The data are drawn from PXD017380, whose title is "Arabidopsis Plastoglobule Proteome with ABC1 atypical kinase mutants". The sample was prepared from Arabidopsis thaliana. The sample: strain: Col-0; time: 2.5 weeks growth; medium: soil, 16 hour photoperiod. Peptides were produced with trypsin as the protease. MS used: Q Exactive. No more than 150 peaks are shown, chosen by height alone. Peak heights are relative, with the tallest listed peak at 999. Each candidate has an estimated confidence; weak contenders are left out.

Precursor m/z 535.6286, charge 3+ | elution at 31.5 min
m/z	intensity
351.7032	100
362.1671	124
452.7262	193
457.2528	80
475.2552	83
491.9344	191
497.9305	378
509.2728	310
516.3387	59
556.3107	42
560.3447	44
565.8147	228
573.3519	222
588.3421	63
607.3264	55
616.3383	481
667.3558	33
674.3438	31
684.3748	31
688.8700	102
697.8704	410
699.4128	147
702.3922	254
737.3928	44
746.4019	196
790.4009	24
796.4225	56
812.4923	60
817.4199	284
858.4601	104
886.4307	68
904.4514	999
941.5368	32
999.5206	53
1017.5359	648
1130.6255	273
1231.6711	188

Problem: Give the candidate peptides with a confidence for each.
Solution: LPYTLLSDEGNKVR 99%

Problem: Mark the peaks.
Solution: y5 = 573.35, y6 = 702.39, y6²⁺ = 351.70, y7 = 817.42, y8 = 904.45, y8²⁺ = 452.73, y9 = 1017.54, y9²⁺ = 509.27, y10 = 1130.63, y10²⁺ = 565.81, y11 = 1231.67, y11²⁺ = 616.34, y12²⁺ = 697.87, y13²⁺ = 746.40, y13³⁺ = 497.93, b4 = 475.26, b5 = 588.34, y9-H2O = 999.52, y12-H2O²⁺ = 688.87, y13-H2O²⁺ = 737.39, a5 = 560.34